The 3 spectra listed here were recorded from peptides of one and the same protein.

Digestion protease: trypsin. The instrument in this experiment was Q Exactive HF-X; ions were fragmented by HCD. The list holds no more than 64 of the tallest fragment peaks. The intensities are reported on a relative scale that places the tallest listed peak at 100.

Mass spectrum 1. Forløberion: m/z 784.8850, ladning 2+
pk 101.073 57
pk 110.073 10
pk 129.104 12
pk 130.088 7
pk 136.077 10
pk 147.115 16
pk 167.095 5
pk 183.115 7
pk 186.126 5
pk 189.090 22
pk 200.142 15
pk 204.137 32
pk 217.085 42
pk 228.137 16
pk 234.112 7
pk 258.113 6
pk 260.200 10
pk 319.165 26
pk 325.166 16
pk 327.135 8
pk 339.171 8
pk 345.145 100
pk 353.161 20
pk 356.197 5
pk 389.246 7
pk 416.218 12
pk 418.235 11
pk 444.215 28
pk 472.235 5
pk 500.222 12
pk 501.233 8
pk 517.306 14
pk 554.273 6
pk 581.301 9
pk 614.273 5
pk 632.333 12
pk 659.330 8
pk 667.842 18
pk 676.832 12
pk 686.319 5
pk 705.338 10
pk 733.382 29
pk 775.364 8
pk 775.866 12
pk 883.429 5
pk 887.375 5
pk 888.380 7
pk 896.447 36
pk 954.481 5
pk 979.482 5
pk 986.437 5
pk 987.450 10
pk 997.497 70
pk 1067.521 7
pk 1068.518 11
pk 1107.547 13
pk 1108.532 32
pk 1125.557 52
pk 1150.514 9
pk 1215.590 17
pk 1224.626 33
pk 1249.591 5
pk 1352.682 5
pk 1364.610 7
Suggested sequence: SEQVQTYTDQELK (prob. 99%)
Annotated peaks:
| m/z | ion |
|---|---|
| 345.145 | b3 |
| 997.497 | y8 |
| 101.073 | immonium Q |
| 1125.557 | y9 |
| 217.085 | b2 |
| 896.447 | y7 |
| 1224.626 | y10 |
| 1108.532 | y9-NH3 |
| 733.382 | y6 |
| 444.215 | b4 |
| 189.090 | a2 |
| 667.842 | y11-H2O^2 |
| 147.115 | y1 |
| 228.137 | int. QV |
| 200.142 | int. QV-CO |
| 517.306 | y4 |
| 1107.547 | y9-H2O |
| 416.218 | a4 |
| 632.333 | y5 |
| 129.104 | y1-H2O |
| 260.200 | y2 |
| 136.077 | immonium Y |
| 327.135 | b3-H2O |
| 389.246 | y3 |
| 130.088 | y1-NH3 |
| 258.113 | int. EQ |
| 554.273 | y9-H2O^2 |
| 356.197 | int. QVQ |
| 1352.682 | y11 |
| 979.482 | y8-H2O |
Probably mixed in: SAGHFNASDVYVDGK/2 at m/z 783.87, with y2 204.137, y3 319.165, b4 353.161, y4 418.235, y5 581.301, b6 614.273, b9 887.375, y10 1067.521

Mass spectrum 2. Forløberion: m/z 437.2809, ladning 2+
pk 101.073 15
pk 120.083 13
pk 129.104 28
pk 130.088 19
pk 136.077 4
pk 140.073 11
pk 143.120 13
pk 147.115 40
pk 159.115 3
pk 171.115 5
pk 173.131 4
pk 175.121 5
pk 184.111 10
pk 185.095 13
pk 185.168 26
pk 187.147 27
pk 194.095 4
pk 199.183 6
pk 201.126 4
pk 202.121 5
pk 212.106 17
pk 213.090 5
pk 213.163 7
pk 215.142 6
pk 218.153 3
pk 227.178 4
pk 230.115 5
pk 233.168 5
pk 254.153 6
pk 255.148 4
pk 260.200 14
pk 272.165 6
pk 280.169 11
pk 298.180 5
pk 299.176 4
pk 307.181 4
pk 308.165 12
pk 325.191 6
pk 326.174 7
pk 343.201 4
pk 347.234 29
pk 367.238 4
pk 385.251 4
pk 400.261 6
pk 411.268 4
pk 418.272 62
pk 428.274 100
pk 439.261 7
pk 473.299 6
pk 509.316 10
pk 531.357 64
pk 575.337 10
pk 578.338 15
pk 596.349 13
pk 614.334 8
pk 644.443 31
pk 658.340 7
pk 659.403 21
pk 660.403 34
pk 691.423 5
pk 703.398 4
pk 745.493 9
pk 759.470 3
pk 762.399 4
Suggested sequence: QTILASLK (prob. 99%)
Annotated peaks:
| m/z | ion |
|---|---|
| 428.274 | parent-H2O^2 |
| 531.357 | y5 |
| 418.272 | y4 |
| 147.115 | y1 |
| 644.443 | y6 |
| 347.234 | y3 |
| 129.104 | y1-H2O |
| 187.147 | int. TI-CO |
| 130.088 | y1-NH3 |
| 212.106 | b2-H2O |
| 101.073 | a1 |
| 260.200 | y2 |
| 596.349 | b6-H2O |
| 509.316 | b5-H2O |
| 745.493 | y7 |
| 439.261 | b4-NH3 |
| 326.174 | b3-NH3 |
| 254.153 | int. LAS-H2O |
| 215.142 | int. TI |
| 325.191 | b3-H2O |
| 199.183 | int. IL-CO |
| 272.165 | int. LAS |
| 400.261 | y4-H2O |
| 202.121 | a2 |
| 213.090 | b2-NH3 |
| 230.115 | b2 |
| 343.201 | b3 |
| 385.251 | int. ILAS |
| 227.178 | int. IL |
| 201.126 | y4-NH3^2 |

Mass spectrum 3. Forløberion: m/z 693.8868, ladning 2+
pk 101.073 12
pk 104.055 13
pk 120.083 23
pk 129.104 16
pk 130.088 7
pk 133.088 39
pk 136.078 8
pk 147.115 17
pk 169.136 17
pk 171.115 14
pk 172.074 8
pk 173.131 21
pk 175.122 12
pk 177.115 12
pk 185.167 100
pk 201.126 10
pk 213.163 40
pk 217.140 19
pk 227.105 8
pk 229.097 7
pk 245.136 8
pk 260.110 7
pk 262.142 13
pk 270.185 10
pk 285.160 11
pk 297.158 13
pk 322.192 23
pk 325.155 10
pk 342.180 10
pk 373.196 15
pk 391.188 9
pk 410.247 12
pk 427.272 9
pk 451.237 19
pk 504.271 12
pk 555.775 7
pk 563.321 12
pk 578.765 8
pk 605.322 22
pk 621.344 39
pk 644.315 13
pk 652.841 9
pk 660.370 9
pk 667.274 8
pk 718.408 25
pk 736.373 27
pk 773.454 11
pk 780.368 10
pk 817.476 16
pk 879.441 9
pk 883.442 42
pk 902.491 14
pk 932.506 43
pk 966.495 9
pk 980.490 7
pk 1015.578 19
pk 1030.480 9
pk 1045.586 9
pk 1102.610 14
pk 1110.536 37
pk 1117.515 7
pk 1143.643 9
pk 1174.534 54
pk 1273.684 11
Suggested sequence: LGNGLDVLTLEDK (prob. 99%)
Annotated peaks:
| m/z | ion |
|---|---|
| 932.506 | y8 |
| 718.408 | y6 |
| 605.322 | y5 |
| 147.115 | y1 |
| 129.104 | y1-H2O |
| 817.476 | y7 |
| 1102.610 | y10 |
| 171.115 | b2 |
| 262.142 | y2 |
| 504.271 | y4 |
| 1273.684 | y12 |
| 285.160 | b3 |
| 325.155 | b4-NH3 |
| 342.180 | b4 |
| 1045.586 | y9 |
| 391.188 | y3 |
| 130.088 | y1-NH3 |
| 229.097 | int. GNG |
Probably mixed in: VLGSM(+15.99)FDGIEFR/2 at m/z 693.85, with y1 175.122, b2 213.163, b3 270.185, y2 322.192, y3 451.237, y5 621.344, y6 736.373, y7 883.442, y8 1030.480, y9 1117.515, y10 1174.534

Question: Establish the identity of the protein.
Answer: tRNA (Adenine(22)-N(1))-methyltransferase TrmK (CKN69_09835, A0A7Z8CZ01, Carnobacterium divergens).

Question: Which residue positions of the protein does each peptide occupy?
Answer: LGNGLDVLTLEDK (76-88), SEQVQTYTDQELK (164-176), QTILASLK (201-208).

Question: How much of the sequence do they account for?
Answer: They cover 15% of the protein, 34 of its 233 residues.